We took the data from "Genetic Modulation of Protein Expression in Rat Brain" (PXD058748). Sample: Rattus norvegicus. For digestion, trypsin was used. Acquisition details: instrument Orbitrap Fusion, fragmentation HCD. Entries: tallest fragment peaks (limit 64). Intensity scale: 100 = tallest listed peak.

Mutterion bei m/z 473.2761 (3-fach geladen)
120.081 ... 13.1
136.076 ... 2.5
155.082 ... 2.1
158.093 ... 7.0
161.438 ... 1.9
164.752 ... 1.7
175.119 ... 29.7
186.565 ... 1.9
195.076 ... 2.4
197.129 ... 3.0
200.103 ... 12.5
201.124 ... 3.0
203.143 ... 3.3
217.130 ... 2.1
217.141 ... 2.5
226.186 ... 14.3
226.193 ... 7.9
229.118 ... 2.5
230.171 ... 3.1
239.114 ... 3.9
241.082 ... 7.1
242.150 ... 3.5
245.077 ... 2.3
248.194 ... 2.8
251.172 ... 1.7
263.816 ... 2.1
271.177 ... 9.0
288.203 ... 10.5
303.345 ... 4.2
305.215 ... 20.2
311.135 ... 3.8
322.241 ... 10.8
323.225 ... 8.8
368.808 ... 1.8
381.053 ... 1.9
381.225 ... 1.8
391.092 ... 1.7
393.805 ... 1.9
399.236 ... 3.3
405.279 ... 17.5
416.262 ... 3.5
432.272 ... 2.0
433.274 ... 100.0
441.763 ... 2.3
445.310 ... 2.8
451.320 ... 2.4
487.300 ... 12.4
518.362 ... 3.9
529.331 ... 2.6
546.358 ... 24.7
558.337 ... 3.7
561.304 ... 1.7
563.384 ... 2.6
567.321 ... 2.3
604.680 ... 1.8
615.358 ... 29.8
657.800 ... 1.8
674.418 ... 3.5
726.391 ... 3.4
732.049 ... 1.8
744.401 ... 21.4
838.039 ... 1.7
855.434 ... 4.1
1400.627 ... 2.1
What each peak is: 175.12 y1, 288.20 y2, 416.26 y3, 487.30 y4, 558.34 y5, 615.36 y6, 744.40 y7, 433.27 b1, 546.36 b2, 674.42 b3, 158.09 y1-NH3, 271.18 y2-NH3, 399.24 y3-NH3, 726.39 y7-H2O, 855.43 y8-NH3, 529.33 b2-NH3, 405.28 a1, 518.36 a2, 200.10 int AQ, 242.15 int LQ, 305.22 tag ion
Top candidate: [TMTpro]-QLQEGAAQLR (99%)
PTMs: a TMTpro tag on the N-terminus
Bonds covered: 9 of 9
Residues the ladder does not order: none